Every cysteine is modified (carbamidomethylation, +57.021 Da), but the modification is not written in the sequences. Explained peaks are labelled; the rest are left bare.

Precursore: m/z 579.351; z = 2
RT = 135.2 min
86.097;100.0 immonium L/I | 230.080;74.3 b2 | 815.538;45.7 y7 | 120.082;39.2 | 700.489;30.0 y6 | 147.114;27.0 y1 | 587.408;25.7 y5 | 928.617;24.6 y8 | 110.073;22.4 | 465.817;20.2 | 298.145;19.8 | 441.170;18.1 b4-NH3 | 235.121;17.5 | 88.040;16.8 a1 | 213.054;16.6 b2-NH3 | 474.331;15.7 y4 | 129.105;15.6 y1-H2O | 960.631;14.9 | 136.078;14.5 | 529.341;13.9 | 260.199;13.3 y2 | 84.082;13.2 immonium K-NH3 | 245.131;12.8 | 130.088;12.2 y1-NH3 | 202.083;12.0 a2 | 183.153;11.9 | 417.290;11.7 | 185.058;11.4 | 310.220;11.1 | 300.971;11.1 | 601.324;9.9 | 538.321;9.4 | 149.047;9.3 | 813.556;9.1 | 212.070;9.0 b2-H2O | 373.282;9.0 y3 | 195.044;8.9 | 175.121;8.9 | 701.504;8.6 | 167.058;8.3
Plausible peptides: {"DNLDILTLLK": "high"}
Mods: none
Calculated monoisotopic mass: 1156.6703 Da
Bonds covered: 8 of 9
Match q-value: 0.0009
Organism: Homo sapiens

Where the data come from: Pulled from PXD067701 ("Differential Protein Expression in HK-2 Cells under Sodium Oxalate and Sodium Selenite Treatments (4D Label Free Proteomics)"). Derived from Homo sapiens. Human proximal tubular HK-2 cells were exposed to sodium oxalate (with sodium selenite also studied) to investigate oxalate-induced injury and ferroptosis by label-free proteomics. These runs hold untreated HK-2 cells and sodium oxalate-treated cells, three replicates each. Sample details: strain: HK-2; material: cells; treatment: sodium oxalate. Protease used: trypsin. Note that the data were acquired on Q Exactive with HCD fragmentation.